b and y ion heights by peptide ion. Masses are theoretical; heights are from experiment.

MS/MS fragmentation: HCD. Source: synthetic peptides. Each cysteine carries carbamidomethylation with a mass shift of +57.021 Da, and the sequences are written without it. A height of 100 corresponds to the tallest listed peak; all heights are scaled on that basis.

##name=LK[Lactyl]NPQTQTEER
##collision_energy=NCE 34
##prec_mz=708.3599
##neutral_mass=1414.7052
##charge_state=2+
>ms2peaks
1. 175.119  8 <y1>
2. 304.162  8 <y2>
3. 314.207  39 <b2>
4. 428.250  16 <b3>
5. 433.204  3 <y3>
6. 494.738  11 <y8^2>
7. 534.252  7 <y4>
8. 551.760  2 <y9^2>
9. 556.783  1 <b9^2>
10. 662.310  6 <y5>
11. 763.358  17 <y6>
12. 891.417  7 <y7>
13. 988.469  100 <y8>
14. 1102.512  73 <y9>
15. 1302.628  1 <y10>

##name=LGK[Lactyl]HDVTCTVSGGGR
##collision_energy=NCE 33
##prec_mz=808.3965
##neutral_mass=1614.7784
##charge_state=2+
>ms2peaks
1. 171.113  6 <b2>
2. 175.119  38 <y1>
3. 232.140  9 <y2>
4. 289.162  13 <y3>
5. 346.183  27 <y4>
6. 371.229  100 <b3>
7. 433.215  60 <y5>
8. 508.288  43 <b4>
9. 532.284  25 <y6>
10. 633.331  35 <y7>
11. 722.383  51 <b6>
12. 751.854  31 <y14^2>
13. 823.431  8 <b7>
14. 1327.631  9 <b12>

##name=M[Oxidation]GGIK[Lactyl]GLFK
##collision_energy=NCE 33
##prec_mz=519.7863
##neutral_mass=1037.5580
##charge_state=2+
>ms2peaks
1. 147.113  44 <y1>
2. 205.064  40 <b2>
3. 262.086  25 <b3>
4. 294.181  57 <y2>
5. 332.705  7 <y5^2>
6. 375.170  8 <b4>
7. 389.247  5 <y6^2>
8. 407.265  11 <y3>
9. 417.758  2 <y7^2>
10. 446.269  2 <y8^2>
11. 464.287  86 <y4>
12. 575.286  2 <b5>
13. 632.307  3 <b6>
14. 664.403  100 <y5>
15. 745.391  3 <b7>
16. 777.487  25 <y6>
17. 834.508  36 <y7>
18. 891.530  53 <y8>

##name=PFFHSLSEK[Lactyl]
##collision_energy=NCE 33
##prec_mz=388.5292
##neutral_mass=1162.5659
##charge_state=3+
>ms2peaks
1. 110.071  100 <y1^2>
2. 245.128  34 <b2>
3. 265.132  19 <b4^2>
4. 308.648  10 <b5^2>
5. 348.177  13 <y2>
6. 386.695  31 <y6^2>
7. 392.197  10 <b3>
8. 435.209  49 <y3>
9. 460.230  5 <y7^2>
10. 529.256  8 <b4>
11. 548.293  15 <y4>
12. 616.288  8 <b5>
13. 635.325  42 <y5>
14. 772.384  20 <y6>
15. 919.452  4 <y7>

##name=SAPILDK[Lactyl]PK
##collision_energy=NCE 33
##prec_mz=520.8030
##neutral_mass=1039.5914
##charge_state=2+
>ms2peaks
1. 147.113  3 <y1>
2. 159.076  8 <b2>
3. 244.166  19 <y2>
4. 256.129  5 <b3>
5. 369.213  1 <b4>
6. 393.242  1 <y6^2>
7. 441.768  61 <y7^2>
8. 444.282  15 <y3>
9. 477.287  1 <y8^2>
10. 482.297  1 <b5>
11. 559.309  23 <y4>
12. 672.393  100 <y5>
13. 785.477  38 <y6>
14. 882.529  24 <y7>

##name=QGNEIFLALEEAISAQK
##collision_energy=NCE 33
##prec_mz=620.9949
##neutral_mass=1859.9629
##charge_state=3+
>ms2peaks
1. 147.113  14 <y1>
2. 186.087  3 <b2>
3. 273.666  1 <y5^2>
4. 275.171  21 <y2>
5. 300.130  5 <b3>
6. 346.208  31 <y3>
7. 429.173  16 <b4>
8. 433.241  100 <y4>
9. 438.227  3 <y8^2>
10. 494.769  1 <y9^2>
11. 542.257  26 <b5>
12. 546.325  47 <y5>
13. 617.362  56 <y6>
14. 689.325  57 <b6>
15. 746.404  70 <y7>
16. 802.409  26 <b7>
17. 873.446  35 <b8>
18. 875.447  82 <y8>
19. 986.531  8 <b9>
20. 988.531  34 <y9>
21. 1059.568  21 <y10>
22. 1115.573  4 <b10>
23. 1172.652  4 <y11>
24. 1244.616  2 <b11>
25. 1315.653  1 <b12>